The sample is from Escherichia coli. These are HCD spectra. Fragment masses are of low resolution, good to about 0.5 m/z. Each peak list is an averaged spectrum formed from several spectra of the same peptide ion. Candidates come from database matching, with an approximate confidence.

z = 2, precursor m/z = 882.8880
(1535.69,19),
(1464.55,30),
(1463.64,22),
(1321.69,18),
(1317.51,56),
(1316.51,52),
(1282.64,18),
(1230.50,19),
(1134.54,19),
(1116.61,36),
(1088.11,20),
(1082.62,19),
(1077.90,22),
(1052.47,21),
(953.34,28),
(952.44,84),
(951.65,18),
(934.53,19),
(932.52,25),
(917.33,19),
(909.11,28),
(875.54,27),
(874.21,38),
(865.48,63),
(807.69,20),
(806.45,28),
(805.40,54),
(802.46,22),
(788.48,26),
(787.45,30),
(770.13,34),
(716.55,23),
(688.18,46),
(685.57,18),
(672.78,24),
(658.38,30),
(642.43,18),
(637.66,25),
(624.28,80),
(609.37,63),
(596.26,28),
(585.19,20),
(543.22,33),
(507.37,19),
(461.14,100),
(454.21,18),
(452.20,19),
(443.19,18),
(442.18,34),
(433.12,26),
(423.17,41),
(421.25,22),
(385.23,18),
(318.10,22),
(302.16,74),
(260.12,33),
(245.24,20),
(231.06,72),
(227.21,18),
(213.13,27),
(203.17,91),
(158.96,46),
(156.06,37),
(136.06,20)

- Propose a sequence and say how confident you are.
  MVAFSNYFFDTTQGH - very high

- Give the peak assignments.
  136.06 is immonium Y | 156.06 is y1 | 203.17 is a2 | 213.13 is y2 or b2-H2O | 231.06 is b2 | 302.16 is b3 | 421.25 is a4 | 442.18 is y4 | 543.22 is y5 | 658.38 is y6 | 805.40 is y7 | 806.45 is y7+i | 874.21 is precursor-H2O(2+) | 952.44 is y8 | 953.34 is y8+i | 1316.51 is y11 | 1463.64 is y12 | 1535.69 is b13-NH3

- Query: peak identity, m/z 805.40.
  m/z 805.40 is due to y7, that is, the last 7 residues (FDTTQGH), charge 1+.